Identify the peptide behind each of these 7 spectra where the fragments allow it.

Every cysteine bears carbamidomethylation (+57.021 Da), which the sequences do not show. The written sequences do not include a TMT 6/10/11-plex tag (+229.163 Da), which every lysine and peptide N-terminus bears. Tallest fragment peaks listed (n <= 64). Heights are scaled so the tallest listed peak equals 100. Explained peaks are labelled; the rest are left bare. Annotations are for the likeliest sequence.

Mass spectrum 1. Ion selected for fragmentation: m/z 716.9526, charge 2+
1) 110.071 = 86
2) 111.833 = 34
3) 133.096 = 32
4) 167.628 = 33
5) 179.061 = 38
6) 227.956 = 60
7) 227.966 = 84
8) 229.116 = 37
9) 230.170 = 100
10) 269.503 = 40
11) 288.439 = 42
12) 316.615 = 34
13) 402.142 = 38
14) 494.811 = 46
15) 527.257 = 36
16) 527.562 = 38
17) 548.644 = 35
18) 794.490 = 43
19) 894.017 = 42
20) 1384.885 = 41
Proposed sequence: no confident match
Measured neutral mass: 1431.891 Da

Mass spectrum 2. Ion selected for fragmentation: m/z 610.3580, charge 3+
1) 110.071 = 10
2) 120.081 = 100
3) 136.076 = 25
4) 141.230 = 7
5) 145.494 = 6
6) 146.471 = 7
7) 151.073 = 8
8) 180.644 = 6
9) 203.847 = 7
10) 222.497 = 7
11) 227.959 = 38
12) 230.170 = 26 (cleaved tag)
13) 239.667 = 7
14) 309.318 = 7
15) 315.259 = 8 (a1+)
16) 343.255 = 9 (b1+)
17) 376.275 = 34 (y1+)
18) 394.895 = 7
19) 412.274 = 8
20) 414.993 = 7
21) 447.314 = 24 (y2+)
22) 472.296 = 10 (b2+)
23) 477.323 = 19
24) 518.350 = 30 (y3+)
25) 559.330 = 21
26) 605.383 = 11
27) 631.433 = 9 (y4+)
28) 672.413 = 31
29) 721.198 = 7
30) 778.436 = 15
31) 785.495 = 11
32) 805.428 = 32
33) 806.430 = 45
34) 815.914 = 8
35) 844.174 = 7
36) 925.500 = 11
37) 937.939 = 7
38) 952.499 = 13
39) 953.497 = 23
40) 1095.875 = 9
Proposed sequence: LEPNSMSPLLAAK
Certainty: 0.90
Calculated monoisotopic mass: 1828.0534 Da; Protein: HDC09483 (HDC09483, Q6ILG4); Measured neutral mass: 1828.052 Da
Further peaks fit a co-eluting peptide: LSEILQFYQTK, charge 3, m/z 610.03; its peaks: y2+ 477.323, b3+ 559.330, y3+ 605.383, b4+ 672.413, b5+ 785.495

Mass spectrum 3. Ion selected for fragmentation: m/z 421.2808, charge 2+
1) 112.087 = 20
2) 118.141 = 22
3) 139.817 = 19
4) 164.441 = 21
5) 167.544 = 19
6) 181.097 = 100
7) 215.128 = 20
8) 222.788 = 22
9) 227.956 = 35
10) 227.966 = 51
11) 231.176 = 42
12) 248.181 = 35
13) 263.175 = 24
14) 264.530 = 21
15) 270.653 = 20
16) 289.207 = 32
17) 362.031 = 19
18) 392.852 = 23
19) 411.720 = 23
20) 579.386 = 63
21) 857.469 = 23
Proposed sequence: none found
Measured neutral mass: 840.547 Da

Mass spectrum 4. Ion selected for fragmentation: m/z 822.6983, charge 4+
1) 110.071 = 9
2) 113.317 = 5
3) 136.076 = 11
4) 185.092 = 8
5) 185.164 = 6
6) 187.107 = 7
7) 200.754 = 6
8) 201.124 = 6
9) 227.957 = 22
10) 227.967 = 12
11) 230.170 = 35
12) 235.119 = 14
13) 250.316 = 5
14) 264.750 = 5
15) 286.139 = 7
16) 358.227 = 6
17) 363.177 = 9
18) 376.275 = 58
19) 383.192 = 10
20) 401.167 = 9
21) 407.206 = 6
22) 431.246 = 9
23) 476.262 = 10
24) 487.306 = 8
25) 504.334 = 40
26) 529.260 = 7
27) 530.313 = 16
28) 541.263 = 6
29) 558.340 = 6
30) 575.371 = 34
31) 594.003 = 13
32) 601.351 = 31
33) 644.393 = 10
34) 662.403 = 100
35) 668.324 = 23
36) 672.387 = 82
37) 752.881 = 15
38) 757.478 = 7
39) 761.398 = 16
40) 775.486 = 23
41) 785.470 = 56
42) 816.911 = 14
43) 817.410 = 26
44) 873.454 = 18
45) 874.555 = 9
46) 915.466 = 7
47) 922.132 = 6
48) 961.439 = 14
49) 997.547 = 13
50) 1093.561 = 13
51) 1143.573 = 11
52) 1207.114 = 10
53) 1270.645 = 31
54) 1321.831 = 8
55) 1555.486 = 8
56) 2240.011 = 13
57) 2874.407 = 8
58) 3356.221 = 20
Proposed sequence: none found
Measured neutral mass: 3286.764 Da

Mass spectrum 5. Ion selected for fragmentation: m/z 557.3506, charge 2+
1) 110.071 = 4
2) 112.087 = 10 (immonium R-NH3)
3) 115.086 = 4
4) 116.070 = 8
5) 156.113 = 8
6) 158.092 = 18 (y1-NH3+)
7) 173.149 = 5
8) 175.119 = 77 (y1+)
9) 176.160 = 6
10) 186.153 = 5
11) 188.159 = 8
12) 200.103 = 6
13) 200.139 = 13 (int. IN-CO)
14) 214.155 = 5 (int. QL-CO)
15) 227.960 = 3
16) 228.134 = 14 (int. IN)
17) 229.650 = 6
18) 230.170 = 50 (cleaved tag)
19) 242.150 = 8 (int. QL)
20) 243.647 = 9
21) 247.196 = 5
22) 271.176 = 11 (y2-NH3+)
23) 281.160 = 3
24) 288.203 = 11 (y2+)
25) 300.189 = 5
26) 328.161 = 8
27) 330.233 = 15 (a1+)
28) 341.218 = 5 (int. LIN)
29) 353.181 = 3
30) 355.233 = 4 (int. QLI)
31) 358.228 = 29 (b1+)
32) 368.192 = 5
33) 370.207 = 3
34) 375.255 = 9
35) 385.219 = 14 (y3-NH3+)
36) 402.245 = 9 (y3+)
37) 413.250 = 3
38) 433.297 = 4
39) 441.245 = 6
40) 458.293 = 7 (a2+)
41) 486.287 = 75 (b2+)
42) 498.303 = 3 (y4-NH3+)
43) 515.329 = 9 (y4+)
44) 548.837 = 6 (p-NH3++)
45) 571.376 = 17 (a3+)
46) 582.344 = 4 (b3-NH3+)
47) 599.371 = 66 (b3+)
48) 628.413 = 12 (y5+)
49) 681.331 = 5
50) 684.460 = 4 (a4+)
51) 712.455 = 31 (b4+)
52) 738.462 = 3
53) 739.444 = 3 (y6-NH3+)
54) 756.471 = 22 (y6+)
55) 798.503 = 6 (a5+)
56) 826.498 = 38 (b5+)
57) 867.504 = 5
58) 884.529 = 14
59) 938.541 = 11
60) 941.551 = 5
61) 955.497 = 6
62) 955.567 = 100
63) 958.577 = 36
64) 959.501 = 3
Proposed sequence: QQLINLR
Certainty: 0.95
Calculated monoisotopic mass: 1112.6869 Da; Protein: Tiggrin (Tig, Q9VMD9); Measured neutral mass: 1112.687 Da

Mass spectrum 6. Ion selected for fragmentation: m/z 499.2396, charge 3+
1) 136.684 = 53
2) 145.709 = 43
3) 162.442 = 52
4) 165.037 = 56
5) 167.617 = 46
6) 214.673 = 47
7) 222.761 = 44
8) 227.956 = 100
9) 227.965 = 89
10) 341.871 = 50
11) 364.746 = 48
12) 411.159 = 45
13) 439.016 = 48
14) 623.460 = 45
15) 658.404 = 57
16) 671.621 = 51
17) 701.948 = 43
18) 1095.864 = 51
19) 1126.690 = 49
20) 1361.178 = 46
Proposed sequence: unidentified
Measured neutral mass: 1494.697 Da

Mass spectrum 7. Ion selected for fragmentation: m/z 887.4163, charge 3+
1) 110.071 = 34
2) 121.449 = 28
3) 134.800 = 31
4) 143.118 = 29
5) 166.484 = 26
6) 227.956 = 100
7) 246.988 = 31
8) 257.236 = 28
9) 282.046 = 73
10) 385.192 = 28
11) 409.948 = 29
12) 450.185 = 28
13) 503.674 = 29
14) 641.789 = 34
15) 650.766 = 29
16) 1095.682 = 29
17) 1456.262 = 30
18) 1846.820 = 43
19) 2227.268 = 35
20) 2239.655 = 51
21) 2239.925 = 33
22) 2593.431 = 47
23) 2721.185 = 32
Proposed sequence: none found
Measured neutral mass: 2659.227 Da

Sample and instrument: The sample material stems from Drosophila melanogaster. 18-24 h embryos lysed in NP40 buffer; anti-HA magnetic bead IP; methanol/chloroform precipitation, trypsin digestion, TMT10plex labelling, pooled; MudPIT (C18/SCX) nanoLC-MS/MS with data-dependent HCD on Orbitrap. Experimental condition: material: embryos; time: 18-24 h after egg laying; extract: anti-HA immunoprecipitation; mixed conditions: BRWD3-HA IP and Oregon-R control IP, 3 replicates each. Protein cleavage by trypsin. MS/MS on Orbitrap Fusion, fragmentation by HCD.